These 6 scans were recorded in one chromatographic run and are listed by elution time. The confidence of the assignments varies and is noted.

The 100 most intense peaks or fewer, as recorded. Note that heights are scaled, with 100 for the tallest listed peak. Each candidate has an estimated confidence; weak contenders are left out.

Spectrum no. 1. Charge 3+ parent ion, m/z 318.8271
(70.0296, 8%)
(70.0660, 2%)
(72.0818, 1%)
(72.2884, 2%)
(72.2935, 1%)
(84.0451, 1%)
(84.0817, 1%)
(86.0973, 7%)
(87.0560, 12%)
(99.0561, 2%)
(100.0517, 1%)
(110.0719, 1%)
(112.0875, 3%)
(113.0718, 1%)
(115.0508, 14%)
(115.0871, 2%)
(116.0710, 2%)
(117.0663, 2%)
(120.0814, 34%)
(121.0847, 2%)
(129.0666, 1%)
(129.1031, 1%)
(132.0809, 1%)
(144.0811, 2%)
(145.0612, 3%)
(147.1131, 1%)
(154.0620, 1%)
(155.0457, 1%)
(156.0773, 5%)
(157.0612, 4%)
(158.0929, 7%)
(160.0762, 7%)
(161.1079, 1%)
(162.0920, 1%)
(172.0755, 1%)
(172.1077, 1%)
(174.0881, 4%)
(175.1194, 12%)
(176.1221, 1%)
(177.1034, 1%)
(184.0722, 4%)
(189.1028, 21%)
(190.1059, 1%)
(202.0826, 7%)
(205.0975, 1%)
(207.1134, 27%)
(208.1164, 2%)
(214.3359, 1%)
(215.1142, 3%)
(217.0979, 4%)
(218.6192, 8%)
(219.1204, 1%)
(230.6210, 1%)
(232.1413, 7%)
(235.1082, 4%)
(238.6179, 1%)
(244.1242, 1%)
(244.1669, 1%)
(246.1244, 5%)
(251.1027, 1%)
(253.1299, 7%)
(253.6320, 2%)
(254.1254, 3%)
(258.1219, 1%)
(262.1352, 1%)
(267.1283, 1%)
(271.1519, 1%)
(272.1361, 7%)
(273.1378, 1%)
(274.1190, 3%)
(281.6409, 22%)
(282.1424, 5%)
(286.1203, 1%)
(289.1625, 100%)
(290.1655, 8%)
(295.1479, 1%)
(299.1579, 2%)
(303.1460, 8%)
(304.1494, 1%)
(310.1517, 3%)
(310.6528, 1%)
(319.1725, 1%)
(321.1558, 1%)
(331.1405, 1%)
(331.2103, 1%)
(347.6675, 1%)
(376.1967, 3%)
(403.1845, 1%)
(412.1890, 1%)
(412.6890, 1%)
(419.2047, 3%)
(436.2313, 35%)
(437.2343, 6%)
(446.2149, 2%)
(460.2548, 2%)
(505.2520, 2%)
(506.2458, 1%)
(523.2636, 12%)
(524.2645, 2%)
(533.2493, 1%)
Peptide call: NSLDSFGGR picked at isotope +2
Chance of being right: 90%
Mods: none | Formula: C39H61N13O15 | Species: Homo sapiens | Residues whose order the peaks leave open: N1-S2, L3-D4
Assigned peaks: 86.0973 Imm-L/I, 87.0560 a1, 112.0875 Imm-R-NH3, 115.0508 internal-GG, 120.0814 Imm-F, 121.0847 Imm-F isotope, 158.0929 y1-NH3, 174.0881 a2, 175.1194 y1, 176.1221 y1 isotope, 177.1034 internal-FG-CO, 184.0722 b2-H2O, 202.0826 b2, 205.0975 internal-FG, 207.1134 internal-SF-CO, 208.1164 internal-SF-CO isotope, 215.1142 y2-NH3, 217.0979 internal-SF-H2O, 218.6192 y4++, 219.1204 y4++ isotope, 232.1413 y2, 235.1082 internal-SF, 253.1299 y5-H2O++, 253.6320 y5-H2O++ isotope, 262.1352 y5++, 271.1519 y3-H2O, 272.1361 y3-NH3, 273.1378 y3-NH3 isotope, 289.1625 y3, 290.1655 y3 isotope, 403.1845 internal-SLDS, 419.2047 y4-NH3, 436.2313 y4, 437.2343 y4 isotope, 505.2520 y5-H2O, 523.2636 y5, 524.2645 y5 isotope

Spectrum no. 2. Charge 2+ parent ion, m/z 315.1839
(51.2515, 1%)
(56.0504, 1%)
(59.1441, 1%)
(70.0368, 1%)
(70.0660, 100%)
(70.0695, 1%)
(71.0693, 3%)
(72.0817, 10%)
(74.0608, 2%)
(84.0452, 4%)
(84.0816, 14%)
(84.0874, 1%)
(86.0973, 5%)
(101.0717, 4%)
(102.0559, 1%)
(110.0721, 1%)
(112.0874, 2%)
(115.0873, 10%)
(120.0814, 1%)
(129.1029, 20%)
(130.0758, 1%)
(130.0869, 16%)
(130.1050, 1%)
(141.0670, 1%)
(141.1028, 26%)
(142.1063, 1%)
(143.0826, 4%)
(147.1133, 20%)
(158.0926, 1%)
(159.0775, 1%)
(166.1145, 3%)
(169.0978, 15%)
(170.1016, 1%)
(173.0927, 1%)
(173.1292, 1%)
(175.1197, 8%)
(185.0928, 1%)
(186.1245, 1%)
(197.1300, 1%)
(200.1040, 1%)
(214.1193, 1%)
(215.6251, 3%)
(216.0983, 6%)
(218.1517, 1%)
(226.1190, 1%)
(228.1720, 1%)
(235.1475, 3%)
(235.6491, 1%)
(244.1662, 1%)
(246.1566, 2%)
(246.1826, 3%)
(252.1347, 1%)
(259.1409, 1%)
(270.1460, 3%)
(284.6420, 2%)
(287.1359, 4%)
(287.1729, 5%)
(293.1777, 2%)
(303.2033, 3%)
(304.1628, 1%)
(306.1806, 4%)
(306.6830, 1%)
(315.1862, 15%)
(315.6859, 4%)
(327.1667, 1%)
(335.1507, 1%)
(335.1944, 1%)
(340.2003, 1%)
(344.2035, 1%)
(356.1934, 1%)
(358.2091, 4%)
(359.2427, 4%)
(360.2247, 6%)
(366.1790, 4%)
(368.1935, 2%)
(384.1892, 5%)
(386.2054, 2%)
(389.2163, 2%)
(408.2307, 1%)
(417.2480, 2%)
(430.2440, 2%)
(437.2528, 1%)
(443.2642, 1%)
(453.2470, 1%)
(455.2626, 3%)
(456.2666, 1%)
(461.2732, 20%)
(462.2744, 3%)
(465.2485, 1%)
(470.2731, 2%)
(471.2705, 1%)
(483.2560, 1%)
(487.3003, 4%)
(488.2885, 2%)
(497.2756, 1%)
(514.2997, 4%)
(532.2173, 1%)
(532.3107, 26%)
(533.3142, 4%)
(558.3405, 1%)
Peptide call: PATGGVK
Chance of being right: 99%
Mods: none | Formula: C27H48N8O9 | Termini: one end was not made by the enzyme | Residues whose order the peaks leave open: none
Assigned peaks: 70.0660 Imm-P, 71.0693 Imm-P isotope, 72.0817 Imm-V, 74.0608 Imm-T, 84.0816 Imm-K-NH3, 129.1029 y1-H2O, 130.0869 y1-NH3, 130.1050 y1-H2O isotope, 141.0670 internal-TG-H2O, 141.1028 a2, 142.1063 a2 isotope, 147.1133 y1, 159.0775 internal-TG, 169.0978 b2, 170.1016 b2 isotope, 173.0927 internal-AT, 214.1193 internal-GGV, 216.0983 internal-TGG, 228.1720 y2-H2O, 246.1826 y2, 252.1347 b3-H2O, 270.1460 b3, 287.1359 internal-ATGG, 303.2033 y3, 306.1806 precursor-H2O++, 306.6830 precursor-H2O++ isotope, 315.1862 precursor++, 315.6859 precursor++ isotope, 327.1667 b4, 356.1934 a5, 360.2247 y4, 366.1790 b5-H2O, 384.1892 b5, 443.2642 y5-H2O, 455.2626 a6, 456.2666 a6 isotope, 461.2732 y5, 462.2744 y5 isotope, 465.2485 b6-H2O, 483.2560 b6, 514.2997 y6-H2O, 532.3107 y6, 533.3142 y6 isotope

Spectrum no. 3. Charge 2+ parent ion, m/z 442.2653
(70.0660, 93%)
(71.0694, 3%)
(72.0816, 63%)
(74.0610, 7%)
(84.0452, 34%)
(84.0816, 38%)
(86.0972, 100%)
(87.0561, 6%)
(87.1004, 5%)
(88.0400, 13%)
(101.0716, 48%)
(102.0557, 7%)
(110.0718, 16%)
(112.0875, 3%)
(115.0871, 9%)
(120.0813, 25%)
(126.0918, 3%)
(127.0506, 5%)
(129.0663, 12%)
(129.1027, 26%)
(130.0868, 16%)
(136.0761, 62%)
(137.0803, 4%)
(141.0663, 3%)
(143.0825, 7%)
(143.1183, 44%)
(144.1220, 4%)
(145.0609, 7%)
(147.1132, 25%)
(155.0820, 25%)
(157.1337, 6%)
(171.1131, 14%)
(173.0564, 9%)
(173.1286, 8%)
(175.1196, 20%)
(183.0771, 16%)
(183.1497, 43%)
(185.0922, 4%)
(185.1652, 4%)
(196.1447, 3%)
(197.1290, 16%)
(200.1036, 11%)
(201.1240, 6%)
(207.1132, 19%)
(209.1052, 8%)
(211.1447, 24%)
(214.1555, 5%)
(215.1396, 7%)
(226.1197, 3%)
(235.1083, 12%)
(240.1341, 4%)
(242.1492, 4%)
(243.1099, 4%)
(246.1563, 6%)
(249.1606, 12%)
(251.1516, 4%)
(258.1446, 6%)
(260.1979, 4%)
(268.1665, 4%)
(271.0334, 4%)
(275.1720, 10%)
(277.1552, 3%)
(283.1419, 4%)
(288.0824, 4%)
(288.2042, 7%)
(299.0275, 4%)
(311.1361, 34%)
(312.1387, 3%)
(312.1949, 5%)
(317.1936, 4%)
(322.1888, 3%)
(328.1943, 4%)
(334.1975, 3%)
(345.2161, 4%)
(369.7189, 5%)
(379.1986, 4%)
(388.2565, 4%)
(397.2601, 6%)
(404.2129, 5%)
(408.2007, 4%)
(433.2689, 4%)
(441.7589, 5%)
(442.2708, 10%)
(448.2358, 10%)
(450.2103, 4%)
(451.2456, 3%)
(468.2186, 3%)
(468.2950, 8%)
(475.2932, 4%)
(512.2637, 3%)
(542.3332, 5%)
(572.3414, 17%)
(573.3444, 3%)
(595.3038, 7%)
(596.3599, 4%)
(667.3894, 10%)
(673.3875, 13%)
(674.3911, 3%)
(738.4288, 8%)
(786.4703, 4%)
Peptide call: PLTPSIGAK
Chance of being right: 95%
Mods: none | Formula: C40H70N10O12 | Species: Homo sapiens | Residues whose order the peaks leave open: G7-A8
Assigned peaks: 70.0660 Imm-P, 71.0694 Imm-P isotope, 74.0610 Imm-T, 84.0816 Imm-K-NH3, 86.0972 Imm-L/I, 87.1004 Imm-L/I isotope, 129.1027 y1-H2O, 130.0868 y1-NH3, 147.1132 y1, 183.1497 a2, 201.1240 y2-NH3, 211.1447 b2, 242.1492 internal-IGA, 258.1446 y3-NH3, 275.1720 y3, 312.1949 b3, 328.1943 y7-H2O++, 388.2565 y4, 442.2708 precursor++, 475.2932 y5, 572.3414 y6, 573.3444 y6 isotope, 673.3875 y7, 674.3911 y7 isotope, 786.4703 y8

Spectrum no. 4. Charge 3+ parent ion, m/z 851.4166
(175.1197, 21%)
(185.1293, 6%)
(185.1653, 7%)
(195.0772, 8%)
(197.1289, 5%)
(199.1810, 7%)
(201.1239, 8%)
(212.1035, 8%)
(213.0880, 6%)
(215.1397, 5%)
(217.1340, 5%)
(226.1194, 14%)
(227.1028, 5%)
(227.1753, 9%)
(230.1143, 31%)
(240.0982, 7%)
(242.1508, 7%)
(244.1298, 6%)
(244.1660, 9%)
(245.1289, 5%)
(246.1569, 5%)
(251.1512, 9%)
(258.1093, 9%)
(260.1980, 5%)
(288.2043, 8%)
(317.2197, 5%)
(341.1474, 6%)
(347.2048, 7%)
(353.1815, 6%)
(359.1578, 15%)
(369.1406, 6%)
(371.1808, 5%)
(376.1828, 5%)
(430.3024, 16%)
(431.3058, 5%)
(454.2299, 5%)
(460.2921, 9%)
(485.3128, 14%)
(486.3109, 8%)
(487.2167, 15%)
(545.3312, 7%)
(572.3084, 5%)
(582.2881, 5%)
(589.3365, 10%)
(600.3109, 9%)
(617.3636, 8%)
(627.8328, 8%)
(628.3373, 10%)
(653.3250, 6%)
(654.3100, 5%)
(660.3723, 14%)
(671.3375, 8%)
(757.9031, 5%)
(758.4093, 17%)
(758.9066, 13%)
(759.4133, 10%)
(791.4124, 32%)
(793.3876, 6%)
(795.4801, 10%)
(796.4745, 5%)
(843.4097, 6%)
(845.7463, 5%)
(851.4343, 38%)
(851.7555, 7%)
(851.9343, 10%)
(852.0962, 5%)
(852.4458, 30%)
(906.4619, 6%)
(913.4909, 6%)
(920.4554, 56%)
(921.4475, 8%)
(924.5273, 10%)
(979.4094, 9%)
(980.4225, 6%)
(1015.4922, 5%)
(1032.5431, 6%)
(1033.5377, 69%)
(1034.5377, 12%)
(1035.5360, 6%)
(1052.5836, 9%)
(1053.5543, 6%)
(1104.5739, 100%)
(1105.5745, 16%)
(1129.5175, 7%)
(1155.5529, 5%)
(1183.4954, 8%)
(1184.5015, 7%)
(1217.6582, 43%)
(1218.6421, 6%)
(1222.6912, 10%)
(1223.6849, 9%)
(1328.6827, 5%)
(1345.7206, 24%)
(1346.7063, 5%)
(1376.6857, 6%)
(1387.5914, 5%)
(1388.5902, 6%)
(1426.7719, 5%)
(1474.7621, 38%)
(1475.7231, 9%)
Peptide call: KN(+0.98)NFSDTGNFGFGIQEHIDLGIK
Chance of being right: 70%
Other contenders: KNN(+0.98)FSDTGNFGFGIQEHIDLGIK, 30%
Positional isomers that this scan does not fully resolve.
Species: Homo sapiens
Assigned peaks (first sequence): 226.1194 b2-H2O, 227.1028 b2-NH3, 244.1298 b2, 260.1980 y2, 317.2197 y3, 341.1474 b3-NH3, 430.3024 y4, 431.3058 y4 isotope, 545.3312 y5, 795.4801 y7, 845.7463 precursor-NH3+++, 924.5273 y8, 979.4094 b9, 1015.4922 y19-H2O++, 1052.5836 y9, 1183.4954 b11, 1184.5015 b11 isotope, 1222.6912 y11, 1223.6849 y11 isotope, 1387.5914 b13, 1388.5902 b13 isotope, 1426.7719 y13

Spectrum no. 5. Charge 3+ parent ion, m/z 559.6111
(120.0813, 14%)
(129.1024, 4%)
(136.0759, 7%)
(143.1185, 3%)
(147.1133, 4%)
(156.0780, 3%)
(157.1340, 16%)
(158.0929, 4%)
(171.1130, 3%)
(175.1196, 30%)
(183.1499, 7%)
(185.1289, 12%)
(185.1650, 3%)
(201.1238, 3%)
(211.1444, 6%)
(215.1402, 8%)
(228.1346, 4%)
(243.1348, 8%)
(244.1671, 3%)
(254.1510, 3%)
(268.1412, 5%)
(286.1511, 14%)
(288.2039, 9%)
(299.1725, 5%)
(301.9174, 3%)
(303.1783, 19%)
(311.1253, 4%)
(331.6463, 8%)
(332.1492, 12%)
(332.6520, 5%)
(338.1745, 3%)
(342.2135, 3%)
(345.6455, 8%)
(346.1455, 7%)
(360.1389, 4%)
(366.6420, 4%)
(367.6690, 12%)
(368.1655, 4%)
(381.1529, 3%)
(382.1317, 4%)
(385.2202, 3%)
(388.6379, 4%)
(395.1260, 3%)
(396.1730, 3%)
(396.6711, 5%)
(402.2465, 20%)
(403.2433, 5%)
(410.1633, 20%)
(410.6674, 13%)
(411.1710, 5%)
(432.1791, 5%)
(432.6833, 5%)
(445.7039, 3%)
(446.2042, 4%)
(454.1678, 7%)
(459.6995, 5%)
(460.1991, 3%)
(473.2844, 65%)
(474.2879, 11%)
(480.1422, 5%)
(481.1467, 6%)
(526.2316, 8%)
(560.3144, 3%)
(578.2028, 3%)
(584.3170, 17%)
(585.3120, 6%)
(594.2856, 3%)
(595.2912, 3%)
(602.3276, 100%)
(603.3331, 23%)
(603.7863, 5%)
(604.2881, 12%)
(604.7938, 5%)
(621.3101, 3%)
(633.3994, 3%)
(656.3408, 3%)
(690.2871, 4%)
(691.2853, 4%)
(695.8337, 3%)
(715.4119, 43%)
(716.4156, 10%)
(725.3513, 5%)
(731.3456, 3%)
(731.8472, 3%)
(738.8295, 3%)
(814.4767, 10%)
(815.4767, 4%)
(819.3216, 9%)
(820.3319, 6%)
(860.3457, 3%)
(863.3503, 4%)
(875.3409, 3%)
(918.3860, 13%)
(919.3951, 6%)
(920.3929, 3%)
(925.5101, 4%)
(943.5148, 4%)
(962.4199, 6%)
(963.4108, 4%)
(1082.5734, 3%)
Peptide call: LAGTQPLEVLEAVQR with an iron(III) ion in place of three protons (+52.911 Da) (unlocalised)
Chance of being right: 90%
Species: Homo sapiens
Assigned peaks: 143.1185 internal-AV-CO, 157.1340 a2, 158.0929 y1-NH3, 171.1130 internal-AV, 175.1196 y1, 183.1499 internal-PL-CO, 185.1289 b2, 211.1444 internal-PL, 215.1402 internal-LE-CO, 228.1346 internal-VQ, 243.1348 internal-LE, 286.1511 y2-NH3, 299.1725 internal-AVQ, 303.1783 y2, 385.2202 y3-NH3, 402.2465 y3, 473.2844 y4, 474.2879 y4 isotope, 584.3170 y5-H2O, 602.3276 y5, 603.3331 y5 isotope, 603.7863 y10++, 715.4119 y6, 716.4156 y6 isotope, 814.4767 y7, 815.4767 y7 isotope, 863.3503 b8, 962.4199 b9

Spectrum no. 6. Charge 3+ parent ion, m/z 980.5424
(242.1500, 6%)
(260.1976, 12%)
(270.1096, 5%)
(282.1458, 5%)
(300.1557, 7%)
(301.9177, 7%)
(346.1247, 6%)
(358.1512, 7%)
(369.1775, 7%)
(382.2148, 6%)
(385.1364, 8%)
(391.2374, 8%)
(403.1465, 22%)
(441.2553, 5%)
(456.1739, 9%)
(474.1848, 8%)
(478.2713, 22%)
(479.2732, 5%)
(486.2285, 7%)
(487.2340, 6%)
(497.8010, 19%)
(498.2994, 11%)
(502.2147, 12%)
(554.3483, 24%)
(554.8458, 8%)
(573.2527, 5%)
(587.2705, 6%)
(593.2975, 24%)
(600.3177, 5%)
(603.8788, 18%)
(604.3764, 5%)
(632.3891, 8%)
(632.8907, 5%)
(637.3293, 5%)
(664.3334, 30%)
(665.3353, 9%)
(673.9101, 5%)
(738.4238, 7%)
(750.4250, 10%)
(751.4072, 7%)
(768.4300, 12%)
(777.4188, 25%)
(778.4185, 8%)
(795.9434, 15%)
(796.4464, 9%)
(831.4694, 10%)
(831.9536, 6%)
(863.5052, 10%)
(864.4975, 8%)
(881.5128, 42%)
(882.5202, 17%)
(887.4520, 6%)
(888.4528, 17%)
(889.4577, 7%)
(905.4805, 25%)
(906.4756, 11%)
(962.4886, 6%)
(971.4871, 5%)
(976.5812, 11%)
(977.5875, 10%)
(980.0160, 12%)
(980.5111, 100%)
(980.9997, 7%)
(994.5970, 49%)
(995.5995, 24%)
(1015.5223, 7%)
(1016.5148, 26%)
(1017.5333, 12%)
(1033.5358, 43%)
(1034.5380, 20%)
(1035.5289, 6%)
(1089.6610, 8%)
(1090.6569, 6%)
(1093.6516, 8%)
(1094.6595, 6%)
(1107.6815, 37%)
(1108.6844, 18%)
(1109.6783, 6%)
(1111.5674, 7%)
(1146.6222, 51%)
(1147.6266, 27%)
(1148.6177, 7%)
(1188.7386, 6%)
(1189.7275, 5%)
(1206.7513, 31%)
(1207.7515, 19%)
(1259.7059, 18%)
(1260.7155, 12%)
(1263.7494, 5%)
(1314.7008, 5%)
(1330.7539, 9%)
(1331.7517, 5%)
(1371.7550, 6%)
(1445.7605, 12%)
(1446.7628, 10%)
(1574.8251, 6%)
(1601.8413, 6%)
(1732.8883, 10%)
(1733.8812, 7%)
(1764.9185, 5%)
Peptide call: LPGLNTATILLVGTEDALLQQLADSMLK picked at isotope +1
Chance of being right: 98%
Mods: none | Formula: C130H224N32O42S | Species: Homo sapiens | Residues whose order the peaks leave open: L1-T8, G13-T14, L27-K28
Assigned peaks: 242.1500 internal-LQ, 260.1976 y2, 300.1557 internal-DAL, 346.1247 internal-TED, 391.2374 y3, 403.1465 internal-GTED, 478.2713 y4, 479.2732 y4 isotope, 593.2975 y5, 664.3334 y6, 665.3353 y6 isotope, 750.4250 b8-H2O, 751.4072 b8-NH3, 768.4300 b8, 777.4188 y7, 778.4185 y7 isotope, 863.5052 b9-H2O, 881.5128 b9, 882.5202 b9 isotope, 888.4528 y8-NH3, 889.4577 y8-NH3 isotope, 905.4805 y8, 906.4756 y8 isotope, 976.5812 b10-H2O, 977.5875 b10-H2O isotope, 994.5970 b10, 995.5995 b10 isotope, 1015.5223 y9-H2O, 1016.5148 y9-NH3, 1033.5358 y9, 1034.5380 y9 isotope, 1089.6610 b11-H2O, 1090.6569 b11-H2O isotope, 1107.6815 b11, 1108.6844 b11 isotope, 1109.6783 b11 2nd isotope, 1146.6222 y10, 1147.6266 y10 isotope, 1188.7386 b12-H2O, 1189.7275 b12-NH3, 1206.7513 b12, 1207.7515 b12 isotope, 1259.7059 y11, 1260.7155 y11 isotope, 1330.7539 y12, 1331.7517 y12 isotope, 1445.7605 y13, 1446.7628 y13 isotope, 1574.8251 y14, 1732.8883 y16, 1733.8812 y16 isotope

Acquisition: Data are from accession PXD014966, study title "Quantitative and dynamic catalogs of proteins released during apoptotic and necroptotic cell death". The sample was prepared from Homo sapiens. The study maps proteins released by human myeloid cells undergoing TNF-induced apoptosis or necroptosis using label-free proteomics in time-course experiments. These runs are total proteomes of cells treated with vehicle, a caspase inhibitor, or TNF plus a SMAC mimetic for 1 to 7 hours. Sample details: time: 1 h; method: label-free. The digestion used trypsin. The peptide ions were fragmented by HCD.